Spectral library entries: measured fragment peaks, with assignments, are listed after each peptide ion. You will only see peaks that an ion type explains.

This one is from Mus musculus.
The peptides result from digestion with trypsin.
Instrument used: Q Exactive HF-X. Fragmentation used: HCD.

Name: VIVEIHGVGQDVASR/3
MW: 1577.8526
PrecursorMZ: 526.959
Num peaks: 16
102.056 15 imm(E)
110.072 52 imm(H)
175.119 24 y1
185.165 100 a2
213.160 36 b2
229.119 16 int VE
251.150 11 int IH
432.258 17 y4
479.261 11 int VEIH
513.260 56 y10^2
569.806 13 y11^2
634.326 13 y12^2
683.857 60 y13^2
732.366 25 y7
888.454 57 y9
1025.518 16 y10
Assignment confidence: firm

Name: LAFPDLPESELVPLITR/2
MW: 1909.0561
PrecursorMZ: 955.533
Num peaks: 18
120.081 30 imm(F)
175.119 8 y1
185.129 13 b2
213.088 25 int PD
276.168 7 y2
326.171 29 int PDL
332.196 9 b3
360.157 8 int FPD
544.278 10 b5
599.389 46 y5
627.355 15 y11^2
629.368 9 a6
657.362 11 b6
698.457 12 y6
789.940 23 y14^2
811.535 12 y7
863.465 18 y15^2
1253.712 100 y11
Assignment confidence: firm